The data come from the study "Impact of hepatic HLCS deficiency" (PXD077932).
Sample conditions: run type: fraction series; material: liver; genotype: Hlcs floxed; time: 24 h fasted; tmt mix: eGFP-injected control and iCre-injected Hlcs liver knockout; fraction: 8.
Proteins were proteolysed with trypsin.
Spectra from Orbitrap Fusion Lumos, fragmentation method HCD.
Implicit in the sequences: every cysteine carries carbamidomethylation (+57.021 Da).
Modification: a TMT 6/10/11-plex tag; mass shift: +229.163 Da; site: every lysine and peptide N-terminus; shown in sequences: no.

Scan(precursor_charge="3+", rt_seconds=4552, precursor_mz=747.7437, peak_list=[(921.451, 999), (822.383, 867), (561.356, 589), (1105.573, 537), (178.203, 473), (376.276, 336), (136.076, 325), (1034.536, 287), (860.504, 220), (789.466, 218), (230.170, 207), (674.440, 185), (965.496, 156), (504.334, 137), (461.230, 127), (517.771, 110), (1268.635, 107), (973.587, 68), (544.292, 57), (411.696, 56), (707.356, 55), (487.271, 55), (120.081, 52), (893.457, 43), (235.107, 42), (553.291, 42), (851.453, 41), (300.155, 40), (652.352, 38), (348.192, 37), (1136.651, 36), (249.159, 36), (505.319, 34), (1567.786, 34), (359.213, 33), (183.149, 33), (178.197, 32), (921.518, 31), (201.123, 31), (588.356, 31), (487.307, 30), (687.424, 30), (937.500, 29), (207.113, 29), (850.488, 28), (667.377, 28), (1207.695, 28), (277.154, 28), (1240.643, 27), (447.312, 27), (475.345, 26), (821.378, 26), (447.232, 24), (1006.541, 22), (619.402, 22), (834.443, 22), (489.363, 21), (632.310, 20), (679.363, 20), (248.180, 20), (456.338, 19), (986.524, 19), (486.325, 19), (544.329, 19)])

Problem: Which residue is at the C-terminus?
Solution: It is lysine (K).

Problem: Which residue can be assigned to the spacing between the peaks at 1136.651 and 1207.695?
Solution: The separation is 71.044, consistent with alanine (A) at residue mass 71.037.

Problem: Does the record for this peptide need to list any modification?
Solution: Yes, specifically deamidation on N12.

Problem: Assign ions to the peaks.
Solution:
mz,ion
921.45,b6
822.38,b5
561.36,y3
1105.57,b8
376.28,y1
136.08,Imm-Y
1034.54,b7
860.50,y6
789.47,y5
230.17,tag ion
674.44,y4
504.33,y2
1268.64,b9
973.59,y7
544.29,b3
707.36,b4
487.27,b2
893.46,a6
235.11,AY internal
300.16,LAN(deam) internal
348.19,IAY internal
1136.65,y8
249.16,YL-28 internal
1567.79,b12
359.21,b1
207.11,AY-28 internal
1207.70,y9
277.15,YL internal
1240.64,a9
1006.54,a7
679.36,a4
486.33,y2-18
544.33,y3-17

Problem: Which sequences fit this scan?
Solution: EQGYDVIAYLAN(deam)IGQK [confident, 99%]

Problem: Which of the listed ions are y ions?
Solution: y1, y2, y3, y4, y5, y6, y7, y8 and y9.

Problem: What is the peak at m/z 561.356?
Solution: You are looking at y3 at m/z 561.356, which corresponds to the last 3 residues (GQK), charge 1+.

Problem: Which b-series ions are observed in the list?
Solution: b1, b2, b3, b4, b5, b6, b7, b8, b9 and b12.

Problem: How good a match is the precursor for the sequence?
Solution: A theoretical m/z of 747.7438 puts the error at -0.1 ppm.